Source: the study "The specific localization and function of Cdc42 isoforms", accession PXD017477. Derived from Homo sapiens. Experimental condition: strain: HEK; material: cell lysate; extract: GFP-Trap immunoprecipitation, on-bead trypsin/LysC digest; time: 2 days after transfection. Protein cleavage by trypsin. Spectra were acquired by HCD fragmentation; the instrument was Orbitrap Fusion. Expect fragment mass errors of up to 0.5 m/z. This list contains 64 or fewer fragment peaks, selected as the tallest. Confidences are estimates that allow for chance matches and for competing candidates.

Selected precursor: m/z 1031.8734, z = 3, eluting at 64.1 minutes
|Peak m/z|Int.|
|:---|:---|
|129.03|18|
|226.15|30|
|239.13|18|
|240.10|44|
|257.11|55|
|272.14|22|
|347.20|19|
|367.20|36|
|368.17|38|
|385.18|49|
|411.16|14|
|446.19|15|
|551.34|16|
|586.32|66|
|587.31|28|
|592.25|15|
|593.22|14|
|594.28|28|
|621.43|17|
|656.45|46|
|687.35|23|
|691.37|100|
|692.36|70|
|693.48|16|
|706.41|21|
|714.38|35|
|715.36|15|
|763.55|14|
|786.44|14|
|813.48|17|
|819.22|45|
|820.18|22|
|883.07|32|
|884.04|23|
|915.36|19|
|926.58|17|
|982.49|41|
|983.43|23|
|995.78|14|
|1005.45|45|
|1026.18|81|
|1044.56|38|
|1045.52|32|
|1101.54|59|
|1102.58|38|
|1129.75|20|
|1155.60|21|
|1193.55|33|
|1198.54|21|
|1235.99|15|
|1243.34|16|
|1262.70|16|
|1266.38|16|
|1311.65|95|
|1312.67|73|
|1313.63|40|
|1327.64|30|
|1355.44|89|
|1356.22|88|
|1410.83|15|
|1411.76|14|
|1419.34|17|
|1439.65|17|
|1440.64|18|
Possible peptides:
1) QQQPQVQYYQHLLQPIGPQQPPPQPR (0.90)
Theoretical neutral mass: 3092.5944 Da | Precursor mass error: +1.3 ppm | Matched intensity: 49% | Cleavages seen: 9 of 25 | From protein: Granule associated Rac and RHOG effector protein 1 (GARRE1, O15063)
Assignments: 691.37 is y(6), 1311.65 is y(12), 1355.44 is y(23)++, 1312.67 is y(12) isotope, 1101.54 is y(10), 257.11 is b(2), 385.18 is b(3), 656.45 is y(12)++, 240.10 is b(2)-NH3, 982.49 is b(8)-H2O, 368.17 is b(3)-NH3, 1102.58 is y(10) isotope, 1044.56 is y(9), 367.20 is b(3)-H2O, 883.07 is b(14)-H2O++, 1045.52 is y(9) isotope, 594.28 is y(5), 272.14 is y(2), 129.03 is b(2)++, 239.13 is b(2)-H2O, 1440.64 is y(13) isotope, 1419.34 is y(24)++, 1439.65 is y(13), 551.34 is y(10)++, 592.25 is b(5)-H2O